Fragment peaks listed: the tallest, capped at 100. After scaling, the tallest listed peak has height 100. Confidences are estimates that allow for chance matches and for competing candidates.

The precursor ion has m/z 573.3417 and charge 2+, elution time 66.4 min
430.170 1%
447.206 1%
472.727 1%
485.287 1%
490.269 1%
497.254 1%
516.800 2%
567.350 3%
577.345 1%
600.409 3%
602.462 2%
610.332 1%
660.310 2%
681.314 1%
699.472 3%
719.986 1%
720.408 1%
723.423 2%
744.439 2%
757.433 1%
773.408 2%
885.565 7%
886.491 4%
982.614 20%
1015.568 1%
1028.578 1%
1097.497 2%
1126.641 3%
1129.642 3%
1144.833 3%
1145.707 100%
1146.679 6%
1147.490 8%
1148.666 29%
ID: YPWVNILKI (prob. 0.99)
Molecular formula: C58H88N12O12; Theoretical neutral mass: 1144.6645 Da; Precursor mass error: +3.8 ppm; Share of listed intensity explained: 19%; Source protein: Tyrosine-protein phosphatase non-receptor type 3 (PTPN3, P26045); Position in protein: 253-261; Measured neutral mass: 1144.669 Da; Order not shown by the fragments: K8-I9
Identified fragments: 447.206 b3, 600.409 y5, 660.310 b5, 699.472 y6, 773.408 b6, 885.565 y7, 886.491 b7, 982.614 y8

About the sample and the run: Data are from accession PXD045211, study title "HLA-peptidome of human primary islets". Organism(s): Homo sapiens. The sample: material: pancreatic islets; clinical group: non-diabetic donor; treatment: none (untreated); extract: HLA class I-bound peptides (W6/32 immunoprecipitation). Proteolytic digestion was not part of the sample preparation. The spectra were recorded on timsTOF SCP.